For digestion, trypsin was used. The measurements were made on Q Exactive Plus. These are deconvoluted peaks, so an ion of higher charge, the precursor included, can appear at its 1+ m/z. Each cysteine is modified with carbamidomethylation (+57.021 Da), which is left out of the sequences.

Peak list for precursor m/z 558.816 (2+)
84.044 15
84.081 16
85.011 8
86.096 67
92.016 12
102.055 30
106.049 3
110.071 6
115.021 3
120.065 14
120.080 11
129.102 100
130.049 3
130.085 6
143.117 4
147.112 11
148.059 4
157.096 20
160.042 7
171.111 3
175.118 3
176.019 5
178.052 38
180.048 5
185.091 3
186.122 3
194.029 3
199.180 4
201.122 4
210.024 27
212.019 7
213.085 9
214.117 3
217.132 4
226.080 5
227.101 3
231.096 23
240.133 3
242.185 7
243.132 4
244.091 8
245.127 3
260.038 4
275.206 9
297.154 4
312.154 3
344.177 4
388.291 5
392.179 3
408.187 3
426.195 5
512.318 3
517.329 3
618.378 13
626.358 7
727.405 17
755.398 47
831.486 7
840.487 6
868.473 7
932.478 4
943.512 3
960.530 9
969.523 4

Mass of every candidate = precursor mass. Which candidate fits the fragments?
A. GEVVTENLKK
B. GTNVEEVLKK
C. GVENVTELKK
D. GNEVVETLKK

The answer is GVENVTELKK, option C. The counts of b and y ions that match are 4 for A, 3 for B, 8 for C and 4 for D.

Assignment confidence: 0.99
Ions assigned: y1 147.112 | y2 275.206 | y3 388.291 | y4 517.329 | y5 618.378 | y7 831.486 | y8 960.530 | b2 157.096 | y1-NH3 130.085 | y8-NH3 943.512 | a2 129.102 | internal-TEL 344.177 | imm. E-H2O 84.044 | imm. K-NH3 84.081 | imm. L/I 86.096 | imm. E 102.055